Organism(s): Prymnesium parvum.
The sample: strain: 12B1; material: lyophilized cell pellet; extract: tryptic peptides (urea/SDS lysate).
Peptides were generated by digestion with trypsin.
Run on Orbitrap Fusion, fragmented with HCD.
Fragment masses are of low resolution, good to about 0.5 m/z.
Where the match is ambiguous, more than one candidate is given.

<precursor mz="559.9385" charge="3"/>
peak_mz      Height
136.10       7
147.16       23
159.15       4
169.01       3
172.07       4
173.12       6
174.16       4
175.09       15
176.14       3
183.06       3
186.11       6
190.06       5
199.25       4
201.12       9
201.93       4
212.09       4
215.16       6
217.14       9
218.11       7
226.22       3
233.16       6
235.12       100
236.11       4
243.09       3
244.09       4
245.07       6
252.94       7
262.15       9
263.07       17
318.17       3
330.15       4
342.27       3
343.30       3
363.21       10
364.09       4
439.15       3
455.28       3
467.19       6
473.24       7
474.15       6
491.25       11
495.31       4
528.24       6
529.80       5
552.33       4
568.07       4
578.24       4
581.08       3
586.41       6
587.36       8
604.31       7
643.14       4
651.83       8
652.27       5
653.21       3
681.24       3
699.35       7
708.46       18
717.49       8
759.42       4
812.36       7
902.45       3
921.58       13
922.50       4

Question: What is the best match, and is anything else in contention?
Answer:
1. DFIEDHGFLIQTDK | 0.99

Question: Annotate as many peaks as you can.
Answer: 147.16 -> y1 | 262.15 -> y2 | 363.21 -> y3 | 491.25 -> y4 | 604.31 -> y5 | 717.49 -> y6 | 921.58 -> y8 | 529.80 -> y9 2+ | 651.83 -> y11 2+ | 708.46 -> y12 2+ | 263.07 -> b2 | 235.12 -> a2 | 922.50 -> y8 13C

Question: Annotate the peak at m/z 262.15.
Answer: m/z 262.15 is identified as y2, representing the last 2 residues (DK), charge 1+.

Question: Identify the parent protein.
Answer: Uncharacterized protein (AB1Y20_015700, A0AB34K1P7), residues 291 to 304.